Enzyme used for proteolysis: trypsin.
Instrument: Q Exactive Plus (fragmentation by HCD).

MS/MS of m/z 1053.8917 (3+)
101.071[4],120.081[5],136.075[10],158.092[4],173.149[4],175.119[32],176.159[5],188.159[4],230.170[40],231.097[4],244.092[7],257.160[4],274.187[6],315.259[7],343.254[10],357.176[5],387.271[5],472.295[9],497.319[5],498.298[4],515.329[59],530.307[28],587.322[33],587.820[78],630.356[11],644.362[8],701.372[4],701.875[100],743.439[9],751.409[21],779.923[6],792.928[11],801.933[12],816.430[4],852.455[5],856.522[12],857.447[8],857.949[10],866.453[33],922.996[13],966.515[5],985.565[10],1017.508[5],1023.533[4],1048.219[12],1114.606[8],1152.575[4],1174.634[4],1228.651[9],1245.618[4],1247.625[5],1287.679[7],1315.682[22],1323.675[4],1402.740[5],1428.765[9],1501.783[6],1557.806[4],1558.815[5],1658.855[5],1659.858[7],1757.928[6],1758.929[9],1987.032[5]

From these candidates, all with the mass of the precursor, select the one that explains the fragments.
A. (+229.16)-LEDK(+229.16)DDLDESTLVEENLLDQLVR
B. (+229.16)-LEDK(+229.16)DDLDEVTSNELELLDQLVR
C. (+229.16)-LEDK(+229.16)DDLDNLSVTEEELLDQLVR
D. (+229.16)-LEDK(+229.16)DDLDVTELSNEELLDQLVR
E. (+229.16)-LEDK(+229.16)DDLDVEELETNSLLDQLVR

Pick D, (+229.16)-LEDK(+229.16)DDLDVTELSNEELLDQLVR.

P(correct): 99%
Peak assignments: 175.119 -> y1; 274.187 -> y2; 387.271 -> y3; 515.329 -> y4; 630.356 -> y5; 743.439 -> y6; 856.522 -> y7; 985.565 -> y8; 1114.606 -> y9; 1228.651 -> y10; 1315.682 -> y11; 1428.765 -> y12; 1557.806 -> y13; 1658.855 -> y14; 1757.928 -> y15; 343.254 -> b1; 472.295 -> b2; 587.322 -> b3; 530.307 -> b5++; 1174.634 -> b6; 587.820 -> b6++; 644.362 -> b7++; 1402.740 -> b8; 701.875 -> b8++; 751.409 -> b9++; 801.933 -> b10++; 866.453 -> b11++; 922.996 -> b12++; 966.515 -> b13++; 1023.533 -> b14++; 1152.575 -> b16++; 158.092 -> y1-NH3; 257.160 -> y2-NH3; 497.319 -> y4-H2O; 498.298 -> y4-NH3; 792.928 -> b10-H2O++; 857.447 -> b11-H2O++; 857.949 -> b11-NH3++; 315.259 -> a1; 1048.219 -> p-NH3+++; 231.097 -> int TE; 244.092 -> int NE; 357.176 -> int LDQ; 101.071 -> imm Q; 230.170 -> tag ion; 1558.815 -> y13 isotope; 1659.858 -> y14 isotope; 1758.929 -> y15 isotope